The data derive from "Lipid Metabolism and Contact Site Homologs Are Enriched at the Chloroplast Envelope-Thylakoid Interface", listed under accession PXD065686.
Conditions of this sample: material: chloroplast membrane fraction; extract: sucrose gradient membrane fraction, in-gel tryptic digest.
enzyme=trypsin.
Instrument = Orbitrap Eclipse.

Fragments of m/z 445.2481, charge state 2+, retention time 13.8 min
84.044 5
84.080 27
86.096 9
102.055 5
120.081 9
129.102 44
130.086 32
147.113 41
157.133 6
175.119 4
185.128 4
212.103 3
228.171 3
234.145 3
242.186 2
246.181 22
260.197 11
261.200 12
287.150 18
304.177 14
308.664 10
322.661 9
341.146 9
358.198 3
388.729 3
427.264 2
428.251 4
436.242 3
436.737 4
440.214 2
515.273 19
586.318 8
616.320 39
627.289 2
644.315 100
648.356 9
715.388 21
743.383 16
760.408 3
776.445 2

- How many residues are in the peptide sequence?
  Number of residues: 7.

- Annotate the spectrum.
  y1 +K 147.113
y2 +V 246.181
y5 +PNE 586.318
b2 +FR 304.177
b4 +PN 515.273
b5 +E 644.315
b5^2 322.661
b6 +V 743.383
y1-H2O 129.102
y1-NH3 130.086
y2-H2O 228.171
y3-NH3 358.198
b2-NH3 287.150
b5-NH3 627.289
a5 616.320
a6 715.388
precursor-H2O^2 436.242
precursor-NH3^2 436.737
int. PN 212.103
int. PNE 341.146
int. PNEV 440.214
imm(E-H2O) 84.044
imm(K-NH3) 84.080
imm(E) 102.055
imm(F) 120.081

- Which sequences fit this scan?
  FRPNEVK, confident, 98%

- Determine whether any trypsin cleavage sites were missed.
  No.

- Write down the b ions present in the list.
  b2, b4, b5 and b6.

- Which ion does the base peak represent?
  The ion b5 accounts for m/z 644.315: the first 5 residues (FRPNE), charge 1+.